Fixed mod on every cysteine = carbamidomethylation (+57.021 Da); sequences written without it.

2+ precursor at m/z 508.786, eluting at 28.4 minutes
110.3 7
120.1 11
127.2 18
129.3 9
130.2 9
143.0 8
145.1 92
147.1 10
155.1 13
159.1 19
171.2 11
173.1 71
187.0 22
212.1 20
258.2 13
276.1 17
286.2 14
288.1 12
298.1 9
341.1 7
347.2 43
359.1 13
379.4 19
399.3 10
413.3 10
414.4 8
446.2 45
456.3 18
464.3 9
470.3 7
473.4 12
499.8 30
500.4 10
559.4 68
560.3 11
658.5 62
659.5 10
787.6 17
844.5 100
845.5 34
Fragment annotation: 147.1 y1 +K; 276.1 y2 +E; 347.2 y3 +A; 446.2 y4 +V; 559.4 y5 +L; 658.5 y6 +V; 844.5 y8 +GE; 473.4 y9++ +T; 173.1 b2 +AT; 359.1 b4 +GE; 258.2 y2-H2O; 464.3 y9-H2O++; 155.1 b2-H2O; 212.1 b3-H2O; 341.1 b4-H2O; 145.1 a2; 499.8 precursor-H2O++; 560.3 y5 iso1; 659.5 y6 iso1; 845.5 y8 iso1
Best hit: ATGEVLVAEK
Probability: 0.99
Molecular formula: C44H77N11O16 | Monoisotopic mass: 1015.5550 Da | Explained intensity: 73% | Bonds covered: 8 of 9 | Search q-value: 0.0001 | Neutral mass: 1015.557 Da | Order not fixed by the main ion series: G3-E4

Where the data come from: The biological material was derived from Methylorubrum extorquens PA1. Sample conditions: strain: PA1; material: bacterial cells; setting: in planta (Arabidopsis thaliana phyllosphere). The digest was prepared with trypsin. Instrument used: Orbitrap Fusion. Fragmentation used: HCD. Expect fragment mass errors of up to 0.5 m/z.